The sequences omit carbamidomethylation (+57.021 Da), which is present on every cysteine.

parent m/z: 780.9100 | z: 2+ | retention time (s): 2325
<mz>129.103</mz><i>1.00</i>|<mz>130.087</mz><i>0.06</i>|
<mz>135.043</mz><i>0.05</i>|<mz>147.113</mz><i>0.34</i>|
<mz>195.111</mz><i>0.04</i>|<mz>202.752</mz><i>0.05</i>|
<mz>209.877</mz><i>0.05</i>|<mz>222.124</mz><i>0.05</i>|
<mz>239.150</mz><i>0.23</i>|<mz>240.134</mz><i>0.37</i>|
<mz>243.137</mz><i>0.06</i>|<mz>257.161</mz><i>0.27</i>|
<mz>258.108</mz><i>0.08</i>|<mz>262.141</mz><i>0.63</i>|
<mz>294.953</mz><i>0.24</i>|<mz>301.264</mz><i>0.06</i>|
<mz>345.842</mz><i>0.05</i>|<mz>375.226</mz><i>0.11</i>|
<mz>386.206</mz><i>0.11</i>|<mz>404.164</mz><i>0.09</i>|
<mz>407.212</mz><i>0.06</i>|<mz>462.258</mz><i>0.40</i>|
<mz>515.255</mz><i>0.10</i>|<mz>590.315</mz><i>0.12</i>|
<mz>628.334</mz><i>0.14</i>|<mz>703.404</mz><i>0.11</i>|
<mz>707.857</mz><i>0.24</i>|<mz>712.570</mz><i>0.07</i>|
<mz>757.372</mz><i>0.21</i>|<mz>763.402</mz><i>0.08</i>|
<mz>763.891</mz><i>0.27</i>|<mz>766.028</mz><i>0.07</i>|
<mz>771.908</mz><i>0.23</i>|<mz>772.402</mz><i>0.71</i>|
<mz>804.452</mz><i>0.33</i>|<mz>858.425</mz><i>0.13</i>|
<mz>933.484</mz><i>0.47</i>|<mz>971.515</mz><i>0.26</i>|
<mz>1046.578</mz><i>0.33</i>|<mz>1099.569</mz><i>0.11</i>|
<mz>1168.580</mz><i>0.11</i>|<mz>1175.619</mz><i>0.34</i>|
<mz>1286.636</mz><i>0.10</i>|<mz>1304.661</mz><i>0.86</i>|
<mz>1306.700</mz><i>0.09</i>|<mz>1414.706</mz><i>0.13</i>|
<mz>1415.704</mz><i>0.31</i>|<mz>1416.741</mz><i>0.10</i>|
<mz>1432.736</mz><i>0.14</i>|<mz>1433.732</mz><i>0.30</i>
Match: KQEELETLQSIN[+0.9840]K, probability 0.99
PTMs: deamidation on N12 | Formula: C66H113N17O26 | Calculated mass: 1559.8043 Da | Precursor error: +0.8 ppm | Matched intensity: 84% | Backbone bonds with an ion: 12 of 12 | From protein: Calcium-binding and coiled-coil domain-containing protein 2 (CALCOCO2, Q13137) | Precursor neutral mass: 1559.805 Da | Order taken from the database: none
Peak annotations:
ion	m/z
y1-H2O+	129.103
y1-NH3+	130.087
y1+	147.113
b2-H2O+	239.150
b2-NH3+	240.134
int(EL)	243.137
b2+	257.161
int(QE)	258.108
y2+	262.141
y3+	375.226
b3+	386.206
y4+	462.258
b4+	515.255
y5+	590.315
b5+	628.334
y6+	703.404
b12++	707.857
b6+	757.372
p-H2O++	771.908
p-NH3++	772.402
y7+	804.452
b7+	858.425
y8+	933.484
b8+	971.515
y9+	1046.578
b9+	1099.569
b10-H2O+	1168.580
y10+	1175.619
y11-H2O+	1286.636
y11+	1304.661
b12+	1414.706
y12-NH3+	1415.704
y12+	1432.736

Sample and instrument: The specimen is from Homo sapiens. Cleavage enzyme: trypsin. Fragmentation method: HCD.